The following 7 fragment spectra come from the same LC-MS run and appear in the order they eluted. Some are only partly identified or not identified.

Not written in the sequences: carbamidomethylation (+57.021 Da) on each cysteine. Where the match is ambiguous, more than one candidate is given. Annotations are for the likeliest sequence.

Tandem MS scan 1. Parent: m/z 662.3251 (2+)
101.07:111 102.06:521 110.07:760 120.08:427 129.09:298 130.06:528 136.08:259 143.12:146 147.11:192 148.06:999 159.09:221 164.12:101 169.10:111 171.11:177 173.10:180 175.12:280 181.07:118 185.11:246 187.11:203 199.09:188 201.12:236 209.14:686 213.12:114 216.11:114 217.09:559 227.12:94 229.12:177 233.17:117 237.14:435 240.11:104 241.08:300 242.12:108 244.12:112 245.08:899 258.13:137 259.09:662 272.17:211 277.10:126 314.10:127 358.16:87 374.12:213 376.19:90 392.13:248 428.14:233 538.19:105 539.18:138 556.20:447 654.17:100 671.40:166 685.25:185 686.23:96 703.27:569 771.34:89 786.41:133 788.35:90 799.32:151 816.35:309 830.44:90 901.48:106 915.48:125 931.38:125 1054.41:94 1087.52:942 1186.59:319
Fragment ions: immonium E 102.06 | immonium H 110.07 | immonium F 120.08 | a2 209.14 | b2 237.14 | y5 671.40 | y7 915.48 | y9 1087.52 | y10 1186.59
Proposed sequence: HVGDEDFVHLR
Certainty: 75%

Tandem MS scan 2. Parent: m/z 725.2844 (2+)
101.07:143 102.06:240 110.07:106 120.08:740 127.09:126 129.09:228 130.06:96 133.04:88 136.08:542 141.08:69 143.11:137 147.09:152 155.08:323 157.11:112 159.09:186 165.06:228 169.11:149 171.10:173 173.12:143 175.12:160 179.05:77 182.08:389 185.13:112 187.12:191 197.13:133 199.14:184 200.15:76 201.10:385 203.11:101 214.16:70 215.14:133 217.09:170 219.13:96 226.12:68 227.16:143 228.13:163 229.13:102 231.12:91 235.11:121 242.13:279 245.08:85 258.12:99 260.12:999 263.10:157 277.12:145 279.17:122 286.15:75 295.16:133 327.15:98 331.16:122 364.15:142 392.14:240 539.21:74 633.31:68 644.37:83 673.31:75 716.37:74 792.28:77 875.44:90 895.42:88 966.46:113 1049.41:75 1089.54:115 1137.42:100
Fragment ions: immonium E 102.06 | immonium F 120.08 | immonium C(cam) 133.04 | int(APG) 226.12 | y3 260.12 | b2 263.10 | y4 331.16 | a3 364.15 | b3 392.14 | b4 539.21
Proposed sequence: FDEFFSEGCAPGS
Certainty: 75%

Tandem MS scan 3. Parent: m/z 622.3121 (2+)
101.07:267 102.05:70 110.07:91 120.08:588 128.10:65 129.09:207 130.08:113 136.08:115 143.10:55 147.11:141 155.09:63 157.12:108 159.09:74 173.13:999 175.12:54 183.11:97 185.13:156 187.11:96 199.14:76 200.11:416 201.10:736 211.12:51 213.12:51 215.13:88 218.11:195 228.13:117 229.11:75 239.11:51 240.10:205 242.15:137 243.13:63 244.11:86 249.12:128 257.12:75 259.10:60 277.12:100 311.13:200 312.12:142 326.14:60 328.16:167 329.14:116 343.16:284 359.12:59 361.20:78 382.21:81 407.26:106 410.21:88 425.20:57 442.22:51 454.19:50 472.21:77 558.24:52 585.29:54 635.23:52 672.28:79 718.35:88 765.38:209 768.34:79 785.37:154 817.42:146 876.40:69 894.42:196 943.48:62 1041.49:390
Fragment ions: immonium Q 101.07 | immonium E 102.05 | y2 218.11 | b2 228.13 | b3 343.16 | b5 585.29 | b7-NH3 768.34 | b7 785.37
Proposed sequence: LNDLEEALQQA
Certainty: 80%

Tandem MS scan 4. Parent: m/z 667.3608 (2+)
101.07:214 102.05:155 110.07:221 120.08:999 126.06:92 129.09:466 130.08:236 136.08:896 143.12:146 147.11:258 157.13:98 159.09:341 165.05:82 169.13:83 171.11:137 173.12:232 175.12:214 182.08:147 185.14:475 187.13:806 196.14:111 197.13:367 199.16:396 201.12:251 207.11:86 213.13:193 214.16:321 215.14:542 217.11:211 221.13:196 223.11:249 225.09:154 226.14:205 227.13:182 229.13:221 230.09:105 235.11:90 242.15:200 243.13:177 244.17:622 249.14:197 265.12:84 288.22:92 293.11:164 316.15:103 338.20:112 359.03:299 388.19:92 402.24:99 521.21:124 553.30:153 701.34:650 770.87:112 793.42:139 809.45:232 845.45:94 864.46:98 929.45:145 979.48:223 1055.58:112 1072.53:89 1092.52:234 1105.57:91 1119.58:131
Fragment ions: a1 101.07 | immonium Y 136.08 | y1 147.11 | immonium W 159.09 | a2 214.16 | b2 242.15 | y2 244.17 | b3-NH3 338.20 | y6 793.42 | y7 864.46 | y8 979.48 | b9-H2O 1072.53
Proposed sequence: QLLDASWYLPK
Certainty: 75%

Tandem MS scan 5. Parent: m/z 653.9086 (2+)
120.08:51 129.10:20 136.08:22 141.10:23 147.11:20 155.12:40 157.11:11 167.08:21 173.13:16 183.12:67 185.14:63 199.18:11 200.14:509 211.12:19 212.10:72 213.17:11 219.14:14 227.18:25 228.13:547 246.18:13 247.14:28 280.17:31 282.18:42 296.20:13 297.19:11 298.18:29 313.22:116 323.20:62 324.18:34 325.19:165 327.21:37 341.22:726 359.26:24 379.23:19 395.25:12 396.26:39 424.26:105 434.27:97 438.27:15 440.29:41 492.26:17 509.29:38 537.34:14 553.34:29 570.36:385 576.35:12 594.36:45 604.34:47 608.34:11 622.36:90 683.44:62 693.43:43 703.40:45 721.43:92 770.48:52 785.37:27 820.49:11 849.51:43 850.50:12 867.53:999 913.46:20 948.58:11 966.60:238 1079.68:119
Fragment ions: y1 147.11 | int(LL-CO) 199.18 | a2 200.14 | int(PN) 212.10 | int(LL) 227.18 | b2 228.13 | y2 246.18 | int(PSL-H2O) 280.17 | int(PSL) 298.18 | a3 313.22 | b3-H2O 323.20 | int(LPN) 325.19 | b3 341.22 | int(PNLV) 424.26 | y8++ 434.27 | int(LPNL) 438.27 | b4 440.29 | b5 537.34 | y5-NH3 553.34 | y5 570.36 | int(PSLPNL) 622.36 | y6 683.44 | y7 770.48 | y8-H2O 849.51 | y8-NH3 850.50 | y8 867.53 | y9-H2O 948.58 | y9 966.60 | y10 1079.68
Proposed sequence: NLLVPSLPNLVK
Certainty: 99%

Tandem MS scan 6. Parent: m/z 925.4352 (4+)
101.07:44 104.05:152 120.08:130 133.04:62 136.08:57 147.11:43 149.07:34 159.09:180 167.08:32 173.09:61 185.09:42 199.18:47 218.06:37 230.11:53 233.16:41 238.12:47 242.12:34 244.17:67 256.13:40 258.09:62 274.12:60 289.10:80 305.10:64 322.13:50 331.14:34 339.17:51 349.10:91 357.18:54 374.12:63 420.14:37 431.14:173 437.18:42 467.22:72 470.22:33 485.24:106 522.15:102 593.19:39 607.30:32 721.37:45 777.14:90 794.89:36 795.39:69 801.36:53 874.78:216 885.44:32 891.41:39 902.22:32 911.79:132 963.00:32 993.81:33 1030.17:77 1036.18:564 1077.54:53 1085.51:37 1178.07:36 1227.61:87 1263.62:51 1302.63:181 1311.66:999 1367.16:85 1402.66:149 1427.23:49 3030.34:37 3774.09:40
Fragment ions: immonium Q 101.07 | immonium M 104.05 | y1 147.11 | int(PS-H2O) 167.08 | int(AT) 173.09 | int(PS) 185.09 | int(CG) 218.06 | int(TQ) 230.11 | int(APS-H2O) 238.12 | int(APS) 256.13 | int(CGA) 289.10 | b2 305.10 | int(MCG) 349.10 | int(PSAT) 357.18 | int(MCGA) 420.14 | int(PATAE) 470.22 | int(PSATQ) 485.24 | b4 522.15 | b5 593.19 | y23+++ 874.78 | y28+++ 1036.18 | y21++ 1227.61 | y23++ 1311.66
Proposed sequence: (ac)-MMCGAPSATQPATAETQHIADQVRSQLEEKENK
Certainty: 35%

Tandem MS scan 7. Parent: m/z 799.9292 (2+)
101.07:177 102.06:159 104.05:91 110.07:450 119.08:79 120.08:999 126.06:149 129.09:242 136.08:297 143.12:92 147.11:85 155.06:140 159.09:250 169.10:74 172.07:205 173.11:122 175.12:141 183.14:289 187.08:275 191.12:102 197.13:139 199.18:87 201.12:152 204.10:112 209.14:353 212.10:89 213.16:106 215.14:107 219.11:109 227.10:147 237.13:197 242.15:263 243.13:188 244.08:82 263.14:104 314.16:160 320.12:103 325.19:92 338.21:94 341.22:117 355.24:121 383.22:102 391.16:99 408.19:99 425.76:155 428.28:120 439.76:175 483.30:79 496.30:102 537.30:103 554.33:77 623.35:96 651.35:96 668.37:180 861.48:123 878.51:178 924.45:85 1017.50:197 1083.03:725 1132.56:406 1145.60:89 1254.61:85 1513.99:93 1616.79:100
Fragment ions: a1 101.07 | immonium E 102.06 | immonium F 120.08 | y2 204.10 | b2 242.15 | int(NPI) 325.19 | b3-NH3 338.21 | b3 355.24 | y4-NH3 391.16 | y4 408.19 | b4 483.30 | b5-NH3 537.30 | b5 554.33 | b6-NH3 651.35 | b6 668.37 | b8-NH3 861.48 | b8 878.51
Proposed sequence: QLLQANPILEAFGNA
Certainty: 99%

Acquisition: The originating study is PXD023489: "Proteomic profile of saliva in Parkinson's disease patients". Species sampled: Homo sapiens. Sample details: material: saliva. Proteins were proteolysed with trypsin. Source instrument: Q Exactive.